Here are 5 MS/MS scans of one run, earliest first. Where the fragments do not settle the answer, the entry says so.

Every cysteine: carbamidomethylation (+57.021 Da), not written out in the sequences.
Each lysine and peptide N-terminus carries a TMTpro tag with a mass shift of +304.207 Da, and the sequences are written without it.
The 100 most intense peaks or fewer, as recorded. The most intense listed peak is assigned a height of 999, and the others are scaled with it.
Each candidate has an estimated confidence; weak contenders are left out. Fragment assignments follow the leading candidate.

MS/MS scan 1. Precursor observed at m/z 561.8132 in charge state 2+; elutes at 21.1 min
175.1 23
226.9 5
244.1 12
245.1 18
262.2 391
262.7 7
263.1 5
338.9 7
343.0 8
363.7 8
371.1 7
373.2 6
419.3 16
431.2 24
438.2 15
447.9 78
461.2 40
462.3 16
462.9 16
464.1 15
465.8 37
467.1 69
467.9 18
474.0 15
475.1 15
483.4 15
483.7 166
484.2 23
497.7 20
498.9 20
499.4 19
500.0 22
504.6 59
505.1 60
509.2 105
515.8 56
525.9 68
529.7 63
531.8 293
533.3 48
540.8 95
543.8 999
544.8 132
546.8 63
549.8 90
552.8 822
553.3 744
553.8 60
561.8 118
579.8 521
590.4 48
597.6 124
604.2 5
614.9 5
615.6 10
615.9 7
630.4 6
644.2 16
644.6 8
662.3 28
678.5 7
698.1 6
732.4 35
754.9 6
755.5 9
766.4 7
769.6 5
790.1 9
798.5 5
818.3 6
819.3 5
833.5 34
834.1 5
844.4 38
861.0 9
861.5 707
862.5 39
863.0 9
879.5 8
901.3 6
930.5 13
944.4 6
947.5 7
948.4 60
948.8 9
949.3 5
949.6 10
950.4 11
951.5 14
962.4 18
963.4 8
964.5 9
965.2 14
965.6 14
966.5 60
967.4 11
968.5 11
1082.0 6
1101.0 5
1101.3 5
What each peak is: 175.1 [y1]; 262.2 [y2]; 461.2 [b1]; 462.3 [b1 iso1]; 533.3 [y5]; 552.8 [parent-H2O^2]; 590.4 [b2]; 662.3 [y6]; 732.4 [b4]; 833.5 [a5]; 844.4 [b5-NH3]; 861.5 [b5]; 862.5 [b5 iso1]; 948.4 [b6]
Call: REAAESR
Reliability: 75%
Other candidates: REVGDSR 5%
More than one sequence is compatible with the scan.

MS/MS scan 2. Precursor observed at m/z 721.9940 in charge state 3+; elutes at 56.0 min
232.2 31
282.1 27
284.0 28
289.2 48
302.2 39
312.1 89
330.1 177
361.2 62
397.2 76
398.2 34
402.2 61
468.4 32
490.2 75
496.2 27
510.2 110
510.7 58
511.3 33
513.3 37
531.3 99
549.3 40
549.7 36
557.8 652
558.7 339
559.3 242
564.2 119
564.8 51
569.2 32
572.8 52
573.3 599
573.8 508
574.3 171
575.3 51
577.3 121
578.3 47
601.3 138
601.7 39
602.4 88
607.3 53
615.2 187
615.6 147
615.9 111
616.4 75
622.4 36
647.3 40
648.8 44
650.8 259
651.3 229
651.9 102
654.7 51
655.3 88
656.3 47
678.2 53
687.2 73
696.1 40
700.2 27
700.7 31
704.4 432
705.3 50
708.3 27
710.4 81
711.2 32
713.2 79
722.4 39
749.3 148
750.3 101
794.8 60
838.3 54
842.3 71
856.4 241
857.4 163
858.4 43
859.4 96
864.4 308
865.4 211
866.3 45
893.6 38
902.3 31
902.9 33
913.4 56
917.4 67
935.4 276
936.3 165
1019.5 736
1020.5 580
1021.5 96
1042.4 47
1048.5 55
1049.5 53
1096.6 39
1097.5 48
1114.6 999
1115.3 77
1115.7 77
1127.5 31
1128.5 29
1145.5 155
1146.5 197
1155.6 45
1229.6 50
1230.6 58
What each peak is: nothing assigned
Call: no peptide assigned

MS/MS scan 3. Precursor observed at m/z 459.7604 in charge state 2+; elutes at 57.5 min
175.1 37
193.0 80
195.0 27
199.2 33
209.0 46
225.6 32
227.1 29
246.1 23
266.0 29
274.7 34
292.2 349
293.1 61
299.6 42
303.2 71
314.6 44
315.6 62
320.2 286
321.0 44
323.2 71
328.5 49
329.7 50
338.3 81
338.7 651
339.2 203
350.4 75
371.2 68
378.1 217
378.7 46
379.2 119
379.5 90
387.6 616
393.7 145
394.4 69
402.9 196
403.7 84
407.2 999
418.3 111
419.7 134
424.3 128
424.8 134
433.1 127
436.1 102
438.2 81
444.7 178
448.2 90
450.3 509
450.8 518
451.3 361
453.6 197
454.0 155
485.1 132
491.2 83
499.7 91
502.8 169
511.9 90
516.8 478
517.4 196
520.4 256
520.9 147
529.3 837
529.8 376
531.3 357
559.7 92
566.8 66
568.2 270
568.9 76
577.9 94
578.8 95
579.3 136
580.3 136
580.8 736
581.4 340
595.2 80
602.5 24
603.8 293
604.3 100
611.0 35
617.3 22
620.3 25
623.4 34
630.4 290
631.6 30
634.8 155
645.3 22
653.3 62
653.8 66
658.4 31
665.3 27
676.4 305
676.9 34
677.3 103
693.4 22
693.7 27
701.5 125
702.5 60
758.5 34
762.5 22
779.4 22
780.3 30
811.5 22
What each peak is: nothing assigned
Call: none found

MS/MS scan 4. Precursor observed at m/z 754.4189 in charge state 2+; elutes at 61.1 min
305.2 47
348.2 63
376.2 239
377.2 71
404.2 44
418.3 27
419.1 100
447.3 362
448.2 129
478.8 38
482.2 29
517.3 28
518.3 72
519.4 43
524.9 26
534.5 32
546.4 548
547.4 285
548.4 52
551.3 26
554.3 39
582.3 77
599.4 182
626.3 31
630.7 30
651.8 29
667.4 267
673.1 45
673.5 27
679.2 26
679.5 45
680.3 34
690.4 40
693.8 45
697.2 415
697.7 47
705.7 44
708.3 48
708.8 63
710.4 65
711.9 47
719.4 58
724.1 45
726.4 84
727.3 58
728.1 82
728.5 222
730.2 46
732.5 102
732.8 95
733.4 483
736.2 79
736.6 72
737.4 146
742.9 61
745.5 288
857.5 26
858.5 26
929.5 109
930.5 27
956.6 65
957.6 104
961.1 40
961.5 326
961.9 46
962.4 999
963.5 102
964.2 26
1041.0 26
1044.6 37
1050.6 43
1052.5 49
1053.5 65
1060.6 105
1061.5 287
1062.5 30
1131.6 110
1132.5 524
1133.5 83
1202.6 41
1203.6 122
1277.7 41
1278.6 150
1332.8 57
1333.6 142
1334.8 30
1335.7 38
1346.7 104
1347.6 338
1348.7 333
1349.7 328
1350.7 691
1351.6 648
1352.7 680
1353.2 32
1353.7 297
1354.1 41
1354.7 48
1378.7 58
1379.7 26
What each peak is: nothing assigned
Call: not identified

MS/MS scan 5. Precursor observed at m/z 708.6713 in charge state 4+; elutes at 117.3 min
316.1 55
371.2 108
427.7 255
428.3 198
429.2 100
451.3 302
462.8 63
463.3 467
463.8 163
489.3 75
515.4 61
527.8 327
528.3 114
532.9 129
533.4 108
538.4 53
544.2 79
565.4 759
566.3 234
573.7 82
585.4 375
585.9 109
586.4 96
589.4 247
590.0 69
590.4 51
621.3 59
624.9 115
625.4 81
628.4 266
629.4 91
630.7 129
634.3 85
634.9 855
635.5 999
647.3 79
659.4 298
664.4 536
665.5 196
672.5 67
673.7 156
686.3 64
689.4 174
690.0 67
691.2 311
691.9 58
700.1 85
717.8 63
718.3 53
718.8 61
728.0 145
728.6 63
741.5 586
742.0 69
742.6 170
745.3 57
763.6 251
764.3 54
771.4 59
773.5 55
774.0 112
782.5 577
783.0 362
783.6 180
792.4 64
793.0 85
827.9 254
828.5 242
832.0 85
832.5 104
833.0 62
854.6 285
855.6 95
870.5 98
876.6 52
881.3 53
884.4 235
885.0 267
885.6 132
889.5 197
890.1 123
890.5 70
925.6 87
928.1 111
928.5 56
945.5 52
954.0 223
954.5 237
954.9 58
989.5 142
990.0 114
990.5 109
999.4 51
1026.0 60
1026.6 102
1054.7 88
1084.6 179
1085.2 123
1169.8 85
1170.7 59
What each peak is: nothing assigned
Call: no confident match

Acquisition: The origin of the sample is Streptomyces formicae. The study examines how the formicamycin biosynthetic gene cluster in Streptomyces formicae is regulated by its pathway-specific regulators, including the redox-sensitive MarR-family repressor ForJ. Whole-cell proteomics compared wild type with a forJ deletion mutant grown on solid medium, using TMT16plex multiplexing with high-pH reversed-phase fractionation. Experimental condition: material: whole-cell biomass; medium: SFM agar; time: 5 days growth. The proteins were cleaved with trypsin. Fragmentation was carried out by CID, with Orbitrap Eclipse as the instrument. Expect fragment mass errors of up to 0.5 m/z.